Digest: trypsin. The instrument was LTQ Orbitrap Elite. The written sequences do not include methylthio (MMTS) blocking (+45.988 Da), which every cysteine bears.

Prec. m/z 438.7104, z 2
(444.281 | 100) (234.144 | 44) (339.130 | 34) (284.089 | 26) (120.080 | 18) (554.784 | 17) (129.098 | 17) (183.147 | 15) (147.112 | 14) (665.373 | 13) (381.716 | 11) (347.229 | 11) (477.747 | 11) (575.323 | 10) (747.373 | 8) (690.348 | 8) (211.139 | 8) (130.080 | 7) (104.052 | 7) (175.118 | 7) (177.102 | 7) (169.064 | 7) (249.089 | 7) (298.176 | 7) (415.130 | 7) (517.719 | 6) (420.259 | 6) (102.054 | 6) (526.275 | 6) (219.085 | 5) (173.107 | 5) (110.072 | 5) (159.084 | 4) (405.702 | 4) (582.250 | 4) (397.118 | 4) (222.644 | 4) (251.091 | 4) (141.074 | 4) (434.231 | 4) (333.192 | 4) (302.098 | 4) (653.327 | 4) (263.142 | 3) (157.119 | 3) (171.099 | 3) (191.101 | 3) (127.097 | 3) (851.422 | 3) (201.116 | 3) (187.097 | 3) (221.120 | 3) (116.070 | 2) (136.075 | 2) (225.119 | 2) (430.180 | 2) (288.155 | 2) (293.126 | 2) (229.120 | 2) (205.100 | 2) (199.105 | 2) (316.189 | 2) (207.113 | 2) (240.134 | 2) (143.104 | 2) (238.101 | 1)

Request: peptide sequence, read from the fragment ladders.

The neutral mass of the precursor (m/z 438.7104, 2+) is 875.406 Da.

Beginning at water plus a proton (19.018), read the y ions from the C-terminus:
y1 147.112: +128.094 = K
y2 234.144: +87.032 = S
y3 347.229: +113.085 = L/I
y4 444.281: +97.052 = P
y5 575.323: +131.042 = M
y6 690.348: +115.025 = D
y7 747.373: +57.025 = G
From the last y ion to the intact peptide (MH+): 129.04 = E

So the match is EGDMPISK, and its mass works out to 875.406 Da. The steps do not tell L from I, so the letters chosen there are not shown by the ladders.

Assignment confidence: high, 99%
Peak annotations:
102.054: a1
104.052: imm M
147.112: y1
222.644: y4(2+)
234.144: y2
284.089: b3-18
298.176: internal-PIS
302.098: b3
347.229: y3
415.130: b4-18
444.281: y4
575.323: y5
690.348: y6
747.373: y7